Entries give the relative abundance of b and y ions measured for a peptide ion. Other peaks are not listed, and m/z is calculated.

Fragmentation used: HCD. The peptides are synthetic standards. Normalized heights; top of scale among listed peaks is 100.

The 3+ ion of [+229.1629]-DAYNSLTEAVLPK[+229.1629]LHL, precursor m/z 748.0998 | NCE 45
  (269.161,39%) = y(2)
  (345.197,56%) = b(1)
  (382.245,6%) = y(3)
  (416.234,85%) = b(2)
  (418.781,8%) = y(5)++
  (475.323,3%) = y(6)++
  (579.298,92%) = b(3)
  (693.341,100%) = b(4)
  (739.503,10%) = y(4)
  (780.373,97%) = b(5)
  (836.556,45%) = y(5)
  (893.457,21%) = b(6)
  (949.640,7%) = y(6)
  (994.504,8%) = b(7)
  (1123.547,11%) = b(8)
  (1194.584,8%) = b(9)
  (1293.652,1%) = b(10)

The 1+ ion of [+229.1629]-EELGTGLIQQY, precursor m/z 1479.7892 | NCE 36
  (182.081,4%) = y(1)
  (310.140,2%) = y(2)
  (359.213,42%) = b(1)
  (488.255,92%) = b(2)
  (601.339,39%) = b(3)
  (658.361,41%) = b(4)
  (759.409,30%) = b(5)
  (816.430,100%) = b(6)
  (929.514,48%) = b(7)
  (1042.598,13%) = b(8)
  (1170.657,5%) = b(9)

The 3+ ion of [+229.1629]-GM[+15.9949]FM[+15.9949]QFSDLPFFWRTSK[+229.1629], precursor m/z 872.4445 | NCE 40
  (287.192,21%) = b(1)
  (360.732,2%) = y(4)++
  (376.276,20%) = y(1)
  (434.227,7%) = b(2)
  (453.772,5%) = y(5)++
  (527.306,3%) = y(6)++
  (564.355,32%) = y(3)
  (581.295,7%) = b(3)
  (600.840,2%) = y(7)++
  (649.366,31%) = y(8)++
  (705.908,100%) = y(9)++
  (720.457,4%) = y(4)
  (763.422,8%) = y(10)++
  (806.938,6%) = y(11)++
  (880.472,11%) = y(12)++
  (906.536,5%) = y(5)
  (944.501,8%) = y(13)++
  (1200.673,5%) = y(7)
  (1205.517,2%) = b(8)
  (1297.725,31%) = y(8)
  (1410.810,11%) = y(9)
  (1525.836,3%) = y(10)
  (1612.869,5%) = y(11)
  (1759.937,3%) = y(12)

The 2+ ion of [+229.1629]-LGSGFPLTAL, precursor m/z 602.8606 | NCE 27
  (132.102,5%) = y(1)
  (203.139,15%) = y(2)
  (304.187,8%) = y(3)
  (514.324,20%) = y(5)
  (544.329,3%) = b(4)
  (691.398,100%) = b(5)
  (901.534,32%) = b(7)
  (1002.582,14%) = b(8)
  (1073.619,3%) = b(9)

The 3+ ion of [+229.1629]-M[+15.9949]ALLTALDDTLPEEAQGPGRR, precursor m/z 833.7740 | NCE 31
  (175.119,11%) = y(1)
  (271.662,3%) = y(5)++
  (371.209,20%) = y(7)++
  (377.206,6%) = b(1)
  (435.731,13%) = y(8)++
  (542.316,4%) = y(5)
  (548.778,26%) = y(10)++
  (561.327,6%) = b(3)
  (605.320,9%) = y(11)++
  (655.844,100%) = y(12)++
  (670.374,3%) = y(6)
  (674.411,12%) = b(4)
  (713.358,68%) = y(13)++
  (741.411,5%) = y(7)
  (775.459,9%) = b(5)
  (827.413,4%) = y(15)++
  (846.496,17%) = b(6)
  (862.932,5%) = y(16)++
  (913.456,11%) = y(17)++
  (959.580,6%) = b(7)
  (969.998,12%) = y(18)++
  (1026.540,9%) = y(19)++
  (1062.058,22%) = y(20)++
  (1074.607,13%) = b(8)
  (1096.549,32%) = y(10)
  (1163.102,6%) = b(20)++
  (1189.634,12%) = b(9)
  (1290.681,8%) = b(10)
  (1403.765,5%) = b(11)

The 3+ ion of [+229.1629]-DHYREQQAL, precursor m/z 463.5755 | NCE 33
  (132.102,54%) = y(1)
  (203.139,16%) = y(2)
  (241.632,9%) = b(2)++
  (345.197,19%) = b(1)
  (401.214,8%) = b(4)++
  (465.735,14%) = b(5)++
  (482.256,11%) = b(2)
  (529.764,85%) = b(6)++
  (593.794,100%) = b(7)++
  (629.312,27%) = b(8)++
  (645.319,4%) = b(3)

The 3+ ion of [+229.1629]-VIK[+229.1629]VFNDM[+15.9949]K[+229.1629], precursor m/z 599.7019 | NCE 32
  (329.239,20%) = b(1)
  (449.828,40%) = b(4)++
  (523.362,20%) = b(5)++
  (637.897,100%) = b(7)++

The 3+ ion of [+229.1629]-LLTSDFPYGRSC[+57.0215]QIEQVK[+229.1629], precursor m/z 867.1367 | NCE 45
  (343.254,100%) = b(1)
  (376.276,66%) = y(1)
  (456.338,41%) = b(2)
  (475.344,18%) = y(2)
  (557.386,19%) = b(3)
  (603.403,12%) = y(3)
  (644.418,7%) = b(4)
  (732.445,16%) = y(4)
  (759.445,95%) = b(5)
  (845.529,6%) = y(5)
  (847.448,2%) = y(12)++
  (906.513,24%) = b(6)
  (920.982,5%) = y(13)++
  (973.588,3%) = y(6)
  (1003.566,3%) = b(7)
  (1133.619,2%) = y(7)
  (1166.630,4%) = b(8)
  (1220.651,3%) = y(8)
  (1223.651,3%) = b(9)

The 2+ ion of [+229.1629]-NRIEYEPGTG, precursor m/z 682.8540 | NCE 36
  (177.087,28%) = y(2)
  (234.108,10%) = y(3)
  (331.161,81%) = y(4)
  (344.213,5%) = b(1)
  (453.256,17%) = b(5)++
  (500.314,9%) = b(2)
  (517.777,100%) = b(6)++
  (566.303,41%) = b(7)++
  (594.814,33%) = b(8)++
  (613.398,3%) = b(3)
  (645.338,14%) = b(9)++
  (742.441,21%) = b(4)
  (905.504,10%) = b(5)
  (1034.547,42%) = b(6)
  (1188.621,4%) = b(8)

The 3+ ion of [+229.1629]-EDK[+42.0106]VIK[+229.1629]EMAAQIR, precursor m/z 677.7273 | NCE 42
  (175.119,100%) = y(1)
  (288.203,8%) = y(2)
  (345.192,4%) = y(6)++
  (359.213,14%) = b(1)
  (372.210,5%) = b(4)++
  (416.262,4%) = y(3)
  (474.240,57%) = b(2)
  (487.299,14%) = y(4)
  (558.336,14%) = y(5)
  (588.342,8%) = y(8)++
  (607.381,15%) = b(6)++
  (644.345,39%) = b(3)
  (644.884,11%) = y(9)++
  (671.903,35%) = b(7)++
  (689.376,22%) = y(6)
  (737.423,22%) = b(8)++
  (743.414,28%) = b(4)
  (772.942,33%) = b(9)++
  (779.471,17%) = y(11)++
  (808.460,18%) = b(10)++
  (818.419,17%) = y(7)
  (836.984,11%) = y(12)++
  (856.498,16%) = b(5)
  (872.489,10%) = b(11)++
  (929.031,11%) = b(12)++
  (1175.677,6%) = y(8)
  (1288.761,7%) = y(9)

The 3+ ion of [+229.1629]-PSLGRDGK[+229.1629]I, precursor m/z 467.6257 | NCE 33
  (132.102,29%) = y(1)
  (370.734,60%) = b(5)++
  (414.255,88%) = b(2)
  (428.248,79%) = b(6)++
  (437.769,14%) = y(6)++
  (489.360,21%) = y(2)
  (527.339,60%) = b(3)
  (537.827,26%) = y(8)++
  (546.381,90%) = y(3)
  (584.361,57%) = b(4)
  (661.408,100%) = y(4)

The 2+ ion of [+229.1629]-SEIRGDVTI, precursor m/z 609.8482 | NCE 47
  (132.102,12%) = y(1)
  (233.150,20%) = y(2)
  (317.202,22%) = b(1)
  (358.219,14%) = b(4)++
  (386.729,4%) = b(5)++
  (444.243,93%) = b(6)++
  (446.245,100%) = b(2)
  (447.245,14%) = y(4)
  (493.777,3%) = b(7)++
  (544.301,4%) = b(8)++
  (559.329,38%) = b(3)
  (660.367,17%) = y(6)
  (772.451,2%) = b(5)
  (773.452,12%) = y(7)
  (887.478,7%) = b(6)
  (902.494,3%) = y(8)

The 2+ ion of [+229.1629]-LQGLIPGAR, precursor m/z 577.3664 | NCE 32
  (175.119,43%) = y(1)
  (246.156,2%) = y(2)
  (303.178,1%) = y(3)
  (343.254,41%) = b(1)
  (400.230,34%) = y(4)
  (471.313,22%) = b(2)
  (513.314,8%) = y(5)
  (528.334,12%) = b(3)
  (626.398,4%) = y(6)
  (641.418,55%) = b(4)
  (683.420,29%) = y(7)
  (754.502,100%) = b(5)
  (811.478,55%) = y(8)
  (908.577,7%) = b(7)
  (979.614,19%) = b(8)

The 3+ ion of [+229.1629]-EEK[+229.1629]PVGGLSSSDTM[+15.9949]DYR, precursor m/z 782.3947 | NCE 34
  (175.119,11%) = y(1)
  (338.182,100%) = y(2)
  (359.213,5%) = b(1)
  (423.260,16%) = b(3)++
  (453.209,2%) = y(3)
  (471.787,3%) = b(4)++
  (488.255,8%) = b(2)
  (521.321,16%) = b(5)++
  (549.832,7%) = b(6)++
  (578.342,11%) = b(7)++
  (634.884,15%) = b(8)++
  (678.400,10%) = b(9)++
  (701.292,8%) = y(5)
  (702.309,3%) = y(13)++
  (721.916,4%) = b(10)++
  (750.835,1%) = y(14)++
  (765.432,5%) = b(11)++
  (822.946,40%) = b(12)++
  (845.513,4%) = b(3)
  (873.470,7%) = b(13)++
  (903.351,2%) = y(7)
  (929.464,2%) = y(15)++
  (946.987,2%) = b(14)++
  (993.986,1%) = y(16)++
  (1004.501,21%) = b(15)++
  (1077.415,3%) = y(9)
  (1304.542,2%) = y(12)